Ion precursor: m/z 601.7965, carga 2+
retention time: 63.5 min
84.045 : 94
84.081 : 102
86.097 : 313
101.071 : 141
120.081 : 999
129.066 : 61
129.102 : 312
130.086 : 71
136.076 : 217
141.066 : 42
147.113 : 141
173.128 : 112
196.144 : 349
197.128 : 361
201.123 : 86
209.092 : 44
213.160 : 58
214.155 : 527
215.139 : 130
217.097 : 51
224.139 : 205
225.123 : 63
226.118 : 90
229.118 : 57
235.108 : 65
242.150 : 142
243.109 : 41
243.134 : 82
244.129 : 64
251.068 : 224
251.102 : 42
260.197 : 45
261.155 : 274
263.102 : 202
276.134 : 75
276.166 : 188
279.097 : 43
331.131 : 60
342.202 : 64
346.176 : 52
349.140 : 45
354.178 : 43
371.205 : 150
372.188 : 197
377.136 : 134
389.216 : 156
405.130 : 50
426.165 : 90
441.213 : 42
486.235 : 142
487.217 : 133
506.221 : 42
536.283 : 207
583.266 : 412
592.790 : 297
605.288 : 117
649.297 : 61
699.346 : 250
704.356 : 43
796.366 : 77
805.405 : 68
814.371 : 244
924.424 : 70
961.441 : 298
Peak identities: 147.11 = y1, 261.16 = y2, 536.28 = y4, 699.35 = y5, 961.44 = y7, 242.15 = b2, 389.22 = b3, 814.37 = b6, 129.10 = y1-H2O, 130.09 = y1-NH3, 244.13 = y2-NH3, 224.14 = b2-H2O, 225.12 = b2-NH3, 371.21 = b3-H2O, 372.19 = b3-NH3, 486.24 = b4-H2O, 487.22 = b4-NH3, 649.30 = b5-H2O, 796.37 = b6-H2O, 924.42 = b7-H2O, 101.07 = a1, 214.16 = a2, 592.79 = prec-H2O²⁺, 235.11 = internal FD-CO, 243.11 = internal QN, 251.10 = internal DY-CO, 263.10 = internal FD, 276.13 = internal FQ, 279.10 = internal DY, 426.17 = internal FDY, 84.05 = Q-NH3 immonium, 84.08 = K-NH3 immonium, 86.10 = L/I immonium, 120.08 = F immonium, 136.08 = Y immonium
Putative peptide: QLFDYFQNK
Estimated confidence: 0.99
Modifications: none
Calculated monoisotopic mass: 1201.5768 Da
Cleavages seen: 7 of 8
Source protein: E1 ubiquitin-activating enzyme (PLOB_00023557, A0ABN8NMJ7)
Residues: 673-681
Protein's organism: Porites lobata

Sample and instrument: The sample under study is from Porites lobata. Recorded for this sample: material: coral fragment; extract: host S9 post-mitochondrial protein fraction, tryptic digest. Digestion protease: trypsin. Fragmentation: HCD; instrument: Q Exactive.